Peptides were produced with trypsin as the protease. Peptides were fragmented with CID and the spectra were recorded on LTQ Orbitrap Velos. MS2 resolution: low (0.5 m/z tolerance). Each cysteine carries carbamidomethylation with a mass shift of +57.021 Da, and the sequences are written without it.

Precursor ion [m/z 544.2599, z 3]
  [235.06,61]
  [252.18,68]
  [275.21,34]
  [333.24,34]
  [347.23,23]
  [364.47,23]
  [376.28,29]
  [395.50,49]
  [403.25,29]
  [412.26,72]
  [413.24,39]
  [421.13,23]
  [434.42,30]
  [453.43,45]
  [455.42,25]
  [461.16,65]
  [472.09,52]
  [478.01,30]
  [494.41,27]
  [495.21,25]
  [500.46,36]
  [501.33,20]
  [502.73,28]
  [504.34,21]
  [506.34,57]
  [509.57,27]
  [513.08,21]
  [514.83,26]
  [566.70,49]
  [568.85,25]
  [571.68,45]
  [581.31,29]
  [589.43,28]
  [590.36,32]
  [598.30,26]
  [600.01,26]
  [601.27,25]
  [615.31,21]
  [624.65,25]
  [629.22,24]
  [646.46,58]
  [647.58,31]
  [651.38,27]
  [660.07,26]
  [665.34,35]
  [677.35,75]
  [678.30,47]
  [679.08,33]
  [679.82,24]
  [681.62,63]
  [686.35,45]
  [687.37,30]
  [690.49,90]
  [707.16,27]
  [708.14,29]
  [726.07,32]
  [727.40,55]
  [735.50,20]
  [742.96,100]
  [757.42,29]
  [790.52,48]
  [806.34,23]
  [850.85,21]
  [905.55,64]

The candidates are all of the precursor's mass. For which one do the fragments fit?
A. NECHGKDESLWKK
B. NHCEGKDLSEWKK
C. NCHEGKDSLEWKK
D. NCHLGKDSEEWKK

B; NHCEGKDLSEWKK.

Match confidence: almost certain
Ions assigned:
ion	m/z
y2 +KK	275.21
y3 +W	461.16
y4 +E	590.36
y5 +S	677.35
y6 +L	790.52
y7 +D	905.55
y7(2+)	453.43
y11(2+)	690.49
b2 +NH	252.18
b3 +C	412.26
b5 +EG	598.30
b7(2+) +KD	421.13
b8(2+) +L	478.01
b12(2+)	742.96
b5-17	581.31